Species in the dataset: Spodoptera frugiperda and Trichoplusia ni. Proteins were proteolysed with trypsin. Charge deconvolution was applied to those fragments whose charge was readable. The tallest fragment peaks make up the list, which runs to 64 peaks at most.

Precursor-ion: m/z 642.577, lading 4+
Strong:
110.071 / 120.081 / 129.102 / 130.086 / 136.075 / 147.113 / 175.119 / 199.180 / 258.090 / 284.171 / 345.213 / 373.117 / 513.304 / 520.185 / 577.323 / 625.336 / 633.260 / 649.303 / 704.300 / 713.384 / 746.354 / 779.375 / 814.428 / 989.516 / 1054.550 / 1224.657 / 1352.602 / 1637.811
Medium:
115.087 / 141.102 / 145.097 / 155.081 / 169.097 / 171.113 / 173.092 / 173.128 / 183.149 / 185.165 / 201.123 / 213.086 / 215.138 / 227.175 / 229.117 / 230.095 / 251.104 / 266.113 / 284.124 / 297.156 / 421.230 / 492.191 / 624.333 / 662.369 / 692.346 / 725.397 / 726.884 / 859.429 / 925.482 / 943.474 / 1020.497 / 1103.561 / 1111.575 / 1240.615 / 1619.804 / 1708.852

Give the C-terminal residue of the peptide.
Lysine (K).

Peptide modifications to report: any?
Yes, specifically carbamidomethylation on C4 and deamidation on N18.

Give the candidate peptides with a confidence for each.
LIPC[Carbamidomethyl]DFIAPAQTHNPISN[Deamidated]GVHHK (almost certain, 98%)

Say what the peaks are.
199.18 [a2] | 110.07 [immonium H] | 129.10 [y1-18] | 520.19 [PC[Carbamidomethyl]DF internal] | 120.08 [immonium F] | 373.12 [PC[Carbamidomethyl]D internal] | 1637.81 [y15] | 147.11 [y1] | 649.30 [PAQTHN internal] | 779.38 [y7] | 989.52 [y9] | 746.35 [b6] | 577.32 [y5] | 130.09 [y1-17] | 284.17 [y2] | 227.18 [b2] | 1708.85 [y16] | 1619.80 [y15-18] | 421.23 [y3] | 1240.62 [y11] | 692.35 [y6] | 1103.56 [y10] | 297.16 [PAQ internal] | 859.43 [b7]

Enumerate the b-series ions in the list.
b2, b6 and b7.

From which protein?
Glucose-6-phosphate isomerase (SFRICE_020782, A0A2H1W7Y5, Spodoptera frugiperda), residues 432 to 454 (other genes whose proteins hold it: 3).

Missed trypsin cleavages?
It has none.

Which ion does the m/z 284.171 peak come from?
The peak at m/z 284.171 is y2: the last 2 residues (HK), charge 1+.